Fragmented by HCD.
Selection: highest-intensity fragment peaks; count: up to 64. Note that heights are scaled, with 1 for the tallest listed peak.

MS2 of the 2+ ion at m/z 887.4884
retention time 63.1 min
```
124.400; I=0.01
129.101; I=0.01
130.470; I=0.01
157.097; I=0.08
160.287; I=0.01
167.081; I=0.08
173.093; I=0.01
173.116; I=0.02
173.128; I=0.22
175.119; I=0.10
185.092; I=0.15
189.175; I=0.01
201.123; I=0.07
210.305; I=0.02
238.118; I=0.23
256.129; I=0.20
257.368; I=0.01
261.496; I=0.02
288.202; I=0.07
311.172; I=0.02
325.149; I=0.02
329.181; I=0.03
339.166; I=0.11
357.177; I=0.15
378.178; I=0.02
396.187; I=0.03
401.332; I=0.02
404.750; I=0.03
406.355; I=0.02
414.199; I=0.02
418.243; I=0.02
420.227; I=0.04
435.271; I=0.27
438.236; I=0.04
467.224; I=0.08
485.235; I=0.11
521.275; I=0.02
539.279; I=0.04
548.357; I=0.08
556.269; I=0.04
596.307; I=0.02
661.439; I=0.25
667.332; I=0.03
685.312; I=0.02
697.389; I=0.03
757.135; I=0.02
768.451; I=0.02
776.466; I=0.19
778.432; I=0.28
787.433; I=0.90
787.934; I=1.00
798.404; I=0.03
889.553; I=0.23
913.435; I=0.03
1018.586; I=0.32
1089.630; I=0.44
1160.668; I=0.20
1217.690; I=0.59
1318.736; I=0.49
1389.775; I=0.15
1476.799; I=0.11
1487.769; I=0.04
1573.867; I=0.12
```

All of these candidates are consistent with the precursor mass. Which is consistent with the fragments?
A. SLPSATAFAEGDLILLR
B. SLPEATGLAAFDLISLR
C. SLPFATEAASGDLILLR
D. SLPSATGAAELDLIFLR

(D)
b and y ions matched: 9 for A, 6 for B, 6 for C and 17 for D.

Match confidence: 99%
Peak assignments: y1+ = 175.12 | y2+ = 288.20 | y3+ = 435.27 | y4+ = 548.36 | y5+ = 661.44 | y6+ = 776.47 | y7+ = 889.55 | y8+ = 1018.59 | y9+ = 1089.63 | y10+ = 1160.67 | y11+ = 1217.69 | y12+ = 1318.74 | y13+ = 1389.78 | y14+ = 1476.80 | y15+ = 1573.87 | y15++ = 787.43 | b2+ = 201.12 | y3-NH3+ = 418.24 | y15-H2O++ = 778.43 | b5-H2O+ = 438.24 | b6-H2O+ = 539.28 | b7-H2O+ = 596.31 | a2+ = 173.13 | internal PS-CO = 157.10 | internal PS-H2O = 167.08 | internal AT = 173.09 | internal PS = 185.09 | internal PSA-H2O = 238.12 | internal PSA = 256.13 | internal PSAT = 357.18 | internal PSATG = 414.20 | internal PSATGA = 485.24 | y15++ 13C = 787.93